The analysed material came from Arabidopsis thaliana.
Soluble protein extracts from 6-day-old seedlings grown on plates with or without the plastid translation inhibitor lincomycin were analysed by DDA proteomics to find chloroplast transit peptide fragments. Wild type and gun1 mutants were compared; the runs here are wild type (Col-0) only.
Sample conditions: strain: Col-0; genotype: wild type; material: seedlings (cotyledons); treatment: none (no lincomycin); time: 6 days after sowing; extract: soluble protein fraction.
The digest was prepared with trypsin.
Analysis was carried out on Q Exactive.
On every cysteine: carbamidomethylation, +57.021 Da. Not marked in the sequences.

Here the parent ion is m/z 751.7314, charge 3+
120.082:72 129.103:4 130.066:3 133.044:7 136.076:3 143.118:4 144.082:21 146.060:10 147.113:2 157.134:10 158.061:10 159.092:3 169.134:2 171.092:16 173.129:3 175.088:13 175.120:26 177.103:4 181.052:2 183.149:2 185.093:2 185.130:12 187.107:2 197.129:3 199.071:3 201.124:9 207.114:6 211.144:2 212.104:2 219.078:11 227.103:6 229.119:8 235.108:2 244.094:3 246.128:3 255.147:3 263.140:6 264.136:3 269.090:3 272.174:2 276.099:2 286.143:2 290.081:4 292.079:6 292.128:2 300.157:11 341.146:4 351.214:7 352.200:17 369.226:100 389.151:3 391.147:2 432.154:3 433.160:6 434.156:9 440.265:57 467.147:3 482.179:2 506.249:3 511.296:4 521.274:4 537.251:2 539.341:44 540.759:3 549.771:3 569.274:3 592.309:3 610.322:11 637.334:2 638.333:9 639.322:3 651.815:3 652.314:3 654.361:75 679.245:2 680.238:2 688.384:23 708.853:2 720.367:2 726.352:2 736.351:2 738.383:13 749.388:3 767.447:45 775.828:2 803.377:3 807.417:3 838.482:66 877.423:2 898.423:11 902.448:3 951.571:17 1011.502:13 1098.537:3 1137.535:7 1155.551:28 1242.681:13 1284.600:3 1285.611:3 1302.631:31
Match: VGEGPVAQCISGFIALDVAPPR, secure, 99%
PTMs: only the fixed ones | Mass error: +4.4 ppm | Explained intensity: 74% | Backbone bonds with an ion: 16 of 21 | Residues the ladder does not order: V1-E3, G4-A7
Assigned peaks:
120.082 imm. F
129.103 a(2)
133.044 imm. C(cam)
157.134 int IA-CO
169.134 int PV-CO
173.129 int IS-CO
175.120 y(1)
185.130 int IA
197.129 int PV
201.124 int IS
229.119 int LD
244.094 int GEG
255.147 y(2)-NH3
272.174 y(2)
286.143 b(3)
300.157 int ALD
341.146 int GEGP
351.214 y(3)-H2O
352.200 y(3)-NH3
369.226 y(3)
440.265 y(4)
521.274 b(6)-H2O
539.341 y(5)
592.309 b(7)-H2O
610.322 b(7)
637.334 y(6)-NH3
654.361 y(6)
720.367 b(8)-H2O
738.383 b(8)
749.388 y(14)-H2O²⁺
767.447 y(7)
838.482 y(8)
898.423 b(9)
951.571 y(9)
1011.502 b(10)
1098.537 b(11)
1137.535 b(12)-H2O
1155.551 b(12)
1242.681 y(12)
1284.600 b(13)-H2O
1285.611 b(13)-NH3
1302.631 b(13)